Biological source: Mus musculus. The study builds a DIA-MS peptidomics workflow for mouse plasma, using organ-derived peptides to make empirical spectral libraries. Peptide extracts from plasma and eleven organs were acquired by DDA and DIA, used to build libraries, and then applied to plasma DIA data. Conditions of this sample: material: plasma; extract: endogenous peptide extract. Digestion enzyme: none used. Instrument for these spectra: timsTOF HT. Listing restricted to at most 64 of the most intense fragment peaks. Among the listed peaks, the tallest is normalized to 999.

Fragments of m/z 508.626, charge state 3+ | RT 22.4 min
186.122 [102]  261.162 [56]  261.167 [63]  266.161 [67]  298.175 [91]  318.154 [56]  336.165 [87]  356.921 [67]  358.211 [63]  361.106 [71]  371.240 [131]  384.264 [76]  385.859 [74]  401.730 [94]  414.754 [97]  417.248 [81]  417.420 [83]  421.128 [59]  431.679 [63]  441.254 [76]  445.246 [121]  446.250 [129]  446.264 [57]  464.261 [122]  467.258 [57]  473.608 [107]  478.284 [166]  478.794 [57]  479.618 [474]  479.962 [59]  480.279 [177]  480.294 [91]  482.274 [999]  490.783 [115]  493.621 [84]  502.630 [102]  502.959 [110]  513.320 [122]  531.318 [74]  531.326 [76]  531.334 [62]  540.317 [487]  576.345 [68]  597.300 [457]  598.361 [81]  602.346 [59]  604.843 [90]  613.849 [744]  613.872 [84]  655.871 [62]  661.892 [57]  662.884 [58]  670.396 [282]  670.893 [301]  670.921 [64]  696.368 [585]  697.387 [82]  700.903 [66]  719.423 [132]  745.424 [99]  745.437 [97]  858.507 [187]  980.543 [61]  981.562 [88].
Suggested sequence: SPIFVGKVVDPTHK
Confidence: uncertain, 50%
Competing matches: SPLFVGKVVDPTHK (uncertain, 50%)
Ions assigned (top candidate):
  482.274 y_4+
  613.849 y_11++
  696.368 y_6+
  540.317 y_10++
  479.618 y_13+++
  597.300 y_5+
  670.893 y_12++ M+1
  670.396 y_12++
  464.261 y_4-H2O+
  445.246 b_4+
  490.783 y_9++
  502.959 p-NH3+++
  502.630 p-H2O+++
  414.754 b_8++
  298.175 b_3+
  604.843 y_11-H2O++
  417.248 a_4+
  384.264 int. VGKV
  531.318 y_10-H2O++
  266.161 y_2-H2O+
  358.211 int. PIF
  980.543 y_9+
  261.162 int. IF